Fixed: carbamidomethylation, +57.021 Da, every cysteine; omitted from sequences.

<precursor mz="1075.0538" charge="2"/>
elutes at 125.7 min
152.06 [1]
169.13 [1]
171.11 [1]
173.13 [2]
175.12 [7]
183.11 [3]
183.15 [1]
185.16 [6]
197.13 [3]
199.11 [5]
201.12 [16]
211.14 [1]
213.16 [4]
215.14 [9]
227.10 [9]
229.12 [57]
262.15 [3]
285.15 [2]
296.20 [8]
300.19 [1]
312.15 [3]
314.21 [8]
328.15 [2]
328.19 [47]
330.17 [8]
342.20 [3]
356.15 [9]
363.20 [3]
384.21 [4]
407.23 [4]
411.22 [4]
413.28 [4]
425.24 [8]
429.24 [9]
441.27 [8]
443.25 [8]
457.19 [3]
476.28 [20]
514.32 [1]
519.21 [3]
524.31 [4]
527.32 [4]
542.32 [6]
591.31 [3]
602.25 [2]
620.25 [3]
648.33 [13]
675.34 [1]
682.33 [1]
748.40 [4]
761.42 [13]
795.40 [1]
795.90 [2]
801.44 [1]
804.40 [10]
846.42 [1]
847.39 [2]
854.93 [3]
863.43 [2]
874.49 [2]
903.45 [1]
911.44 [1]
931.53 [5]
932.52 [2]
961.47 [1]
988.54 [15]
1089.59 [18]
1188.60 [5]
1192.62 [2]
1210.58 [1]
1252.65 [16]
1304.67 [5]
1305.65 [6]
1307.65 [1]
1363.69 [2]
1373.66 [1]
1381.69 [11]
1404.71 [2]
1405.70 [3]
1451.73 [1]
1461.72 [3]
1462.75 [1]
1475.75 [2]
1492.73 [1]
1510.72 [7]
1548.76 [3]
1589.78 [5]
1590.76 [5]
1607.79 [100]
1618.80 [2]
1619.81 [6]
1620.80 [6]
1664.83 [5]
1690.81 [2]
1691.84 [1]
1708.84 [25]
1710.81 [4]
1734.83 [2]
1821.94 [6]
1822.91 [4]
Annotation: int(GI) 171.11; y_1 175.12; int(VI-CO) 185.16; int(IT-H2O) 197.13; int(TP) 199.11; a_2 201.12; int(VI) 213.16; int(IT) 215.14; int(PE) 227.10; b_2 229.12; y_2 262.15; int(VIT-H2O) 296.20; a_3 300.19; int(DLT-H2O) 312.15; int(VIT) 314.21; int(TPE) 328.15; b_3 328.19; int(DLT) 330.17; int(EVI) 342.20; int(PEE) 356.15; y_3 363.20; a_4 413.28; b_4 441.27; int(EVIT) 443.25; int(TPEE) 457.19; y_4 476.28; a_5 514.32; int(PEEY) 519.21; b_5-H2O 524.31; b_5 542.32; y_5 591.31; int(PEEYT) 620.25; y_6 648.33; y_7 761.42; y_15-H2O++ 795.40; y_15-H2O++ isotope 795.90; y_15++ 804.40; y_16-NH3++ 846.42; y_16++ 854.93; y_8 874.49; y_9 931.53; y_10 988.54; y_11 1089.59; y_12 1252.65; y_13-H2O 1363.69; y_13 1381.69; y_14-H2O 1492.73; y_15-H2O 1589.78; y_15-NH3 1590.76; y_15 1607.79; y_16-H2O 1690.81; y_16 1708.84; y_17 1821.94
Putative peptide: VEVITPEEYTGGIIGDLTSR (confidence 99%)
Chemical formula: C94H153N23O34
Calculated mass: 2148.0950 Da
Share of listed intensity explained: 79%
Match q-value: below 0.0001
Protein's organism: Ruegeria pomeroyi
Precursor neutral mass: 2148.093 Da

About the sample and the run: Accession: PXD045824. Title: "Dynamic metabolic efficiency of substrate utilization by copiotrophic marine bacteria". Species listed for the study: Alteromonas macleodii and Ruegeria pomeroyi DSS-3. Sample conditions: strain: DSS-3; material: cells; medium: glucose + acetate. enzyme=trypsin. Recorded on Orbitrap Fusion.